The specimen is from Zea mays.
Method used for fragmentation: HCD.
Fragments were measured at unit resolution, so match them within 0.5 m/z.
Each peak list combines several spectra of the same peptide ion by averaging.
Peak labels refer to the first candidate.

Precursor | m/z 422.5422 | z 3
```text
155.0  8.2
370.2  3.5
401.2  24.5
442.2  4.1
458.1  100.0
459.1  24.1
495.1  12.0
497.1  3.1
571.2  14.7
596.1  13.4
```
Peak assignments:
* 401.2 = y3 +PER
* 458.1 = y4 +G
* 571.2 = y5 +I
* 495.1 = b4
* 459.1 = y4 isotope
Candidate peptides:
1. VHEEEAIGPER [0.90]
Modifications: none
Calculated mass: 1264.6048 Da
Explained intensity: 84%
Order not fixed by the main ion series: V1-E4, E5-A6, P9-R11